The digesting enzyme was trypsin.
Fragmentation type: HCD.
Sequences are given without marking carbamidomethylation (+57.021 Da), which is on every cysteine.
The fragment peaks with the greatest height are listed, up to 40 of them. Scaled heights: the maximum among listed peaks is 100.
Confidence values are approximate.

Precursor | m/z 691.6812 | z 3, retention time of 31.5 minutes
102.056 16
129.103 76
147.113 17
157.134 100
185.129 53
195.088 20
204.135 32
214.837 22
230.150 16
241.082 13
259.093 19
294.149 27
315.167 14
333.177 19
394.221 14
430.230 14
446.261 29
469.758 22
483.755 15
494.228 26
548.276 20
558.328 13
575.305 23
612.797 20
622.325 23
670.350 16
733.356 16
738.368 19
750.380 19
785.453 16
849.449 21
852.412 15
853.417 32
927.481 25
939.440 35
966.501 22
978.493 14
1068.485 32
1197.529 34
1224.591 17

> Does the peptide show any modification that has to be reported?
Yes, it is modified: oxidation on M18.

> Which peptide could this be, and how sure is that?
AKGHSLSDGLEEVQKAEM[+15.9949]K
Estimated probability: 99%

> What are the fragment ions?
mz,ion
102.056,E immonium
129.103,y1-18
147.113,y1
230.150,y2-64
294.149,y2
394.221,b4
430.230,y4-64
483.755,b10^2
494.228,y4
548.276,b11^2
558.328,y5-64
612.797,b12^2
622.325,y5
670.350,precursor-64^3
733.356,y6-17
750.380,y6
785.453,y7-64
849.449,y7
853.417,b9
966.501,b10
978.493,y8
1224.591,b12
Probable co-eluting peptide: ALEESNYELEGK [z=2] - b2 185.129, y2 204.135, y3 333.177, y4 446.261, y5 575.305, y6 738.368, y7 852.412, y8 939.440, y9 1068.485, y10 1197.529